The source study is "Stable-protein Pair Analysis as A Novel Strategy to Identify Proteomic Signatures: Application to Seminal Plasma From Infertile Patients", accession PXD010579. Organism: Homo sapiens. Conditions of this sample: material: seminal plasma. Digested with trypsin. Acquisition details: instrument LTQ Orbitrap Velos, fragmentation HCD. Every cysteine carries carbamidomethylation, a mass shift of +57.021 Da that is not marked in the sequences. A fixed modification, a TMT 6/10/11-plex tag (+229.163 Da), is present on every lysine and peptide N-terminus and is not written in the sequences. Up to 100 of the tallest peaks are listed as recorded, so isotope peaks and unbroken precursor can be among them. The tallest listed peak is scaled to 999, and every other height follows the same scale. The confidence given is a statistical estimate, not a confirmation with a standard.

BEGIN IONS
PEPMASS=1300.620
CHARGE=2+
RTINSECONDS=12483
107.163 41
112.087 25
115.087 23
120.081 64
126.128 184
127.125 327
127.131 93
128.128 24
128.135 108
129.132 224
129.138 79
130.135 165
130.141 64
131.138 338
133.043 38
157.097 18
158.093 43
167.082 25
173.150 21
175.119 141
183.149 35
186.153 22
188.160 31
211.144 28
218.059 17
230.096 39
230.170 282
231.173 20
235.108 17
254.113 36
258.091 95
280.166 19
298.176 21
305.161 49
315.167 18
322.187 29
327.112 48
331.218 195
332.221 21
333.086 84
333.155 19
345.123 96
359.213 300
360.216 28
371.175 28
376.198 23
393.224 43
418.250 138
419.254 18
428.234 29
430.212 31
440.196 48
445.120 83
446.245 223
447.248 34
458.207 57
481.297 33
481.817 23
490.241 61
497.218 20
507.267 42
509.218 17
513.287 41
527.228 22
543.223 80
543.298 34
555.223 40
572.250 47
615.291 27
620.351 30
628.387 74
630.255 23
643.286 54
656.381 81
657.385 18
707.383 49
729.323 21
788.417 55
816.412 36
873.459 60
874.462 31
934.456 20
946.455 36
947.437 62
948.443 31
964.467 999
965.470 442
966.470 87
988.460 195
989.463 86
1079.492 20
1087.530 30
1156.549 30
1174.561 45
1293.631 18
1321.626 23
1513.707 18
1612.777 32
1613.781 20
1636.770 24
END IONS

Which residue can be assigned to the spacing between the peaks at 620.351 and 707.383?
Difference 87.032, in line with serine (S) (residue mass 87.032).

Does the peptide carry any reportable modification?
No, nothing to report.

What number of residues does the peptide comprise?
21 residues long.

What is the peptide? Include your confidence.
ESPLCGDVSFVTDPCSLNAFR - almost certain

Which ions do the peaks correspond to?
175.119 [y1] | 322.187 [y2] | 393.224 [y3] | 507.267 [y4] | 620.351 [y5] | 707.383 [y6] | 964.467 [y8] | 1079.492 [y9] | 1513.707 [y13] | 1612.777 [y14] | 359.213 [b1] | 446.245 [b2] | 543.298 [b3] | 656.381 [b4] | 816.412 [b5] | 988.460 [b7] | 1087.530 [b8] | 1174.561 [b9] | 1321.626 [b10] | 1636.770 [b13] | 158.093 [y1-NH3] | 305.161 [y2-NH3] | 376.198 [y3-NH3] | 490.241 [y4-NH3] | 946.455 [y8-H2O] | 947.437 [y8-NH3] | 428.234 [b2-H2O] | 1156.549 [b9-H2O] | 331.218 [a1] | 418.250 [a2] | 628.387 [a4] | 788.417 [a5] | 1293.631 [a10] | 183.149 [internal-PL-CO] | 211.144 [internal-PL] | 218.059 [internal-CG] | 230.096 [internal-PC-CO] | 235.108 [internal-SF] | 258.091 [internal-PC] | 280.166 [internal-SPL-H2O] | 298.176 [internal-SPL] | 315.167 [internal-SLN] | 327.112 [internal-PCS-H2O] | 333.086 [internal-CGD] | 333.155 [internal-NAF] | 345.123 [internal-PCS] | 371.175 [internal-PLC] | 458.207 [internal-SPLC] | 543.223 [internal-PLCGD] | 572.250 [internal-PCSLN] | 643.286 [internal-PCSLNA] | 112.087 [imm. R-NH3] | 120.081 [imm. F] | 133.043 [imm. C(cam)] | 230.170 [tag ion] | 126.128 [tag reporter] | 127.125 [tag reporter] | 127.131 [tag reporter] | 128.128 [tag reporter] | 128.135 [tag reporter] | 129.132 [tag reporter] | 129.138 [tag reporter] | 130.135 [tag reporter] | 130.141 [tag reporter] | 131.138 [tag reporter] | 231.173 [tag ion iso1] | 332.221 [a1 iso1] | 360.216 [b1 iso1] | 419.254 [a2 iso1] | 447.248 [b2 iso1] | 657.385 [b4 iso1] | 948.443 [y8-NH3 iso1] | 965.470 [y8 iso1] | 966.470 [y8 iso2] | 989.463 [b7 iso1] | 1613.781 [y14 iso1]

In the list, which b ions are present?
b1, b2, b3, b4, b5, b7, b8, b9, b10 and b13.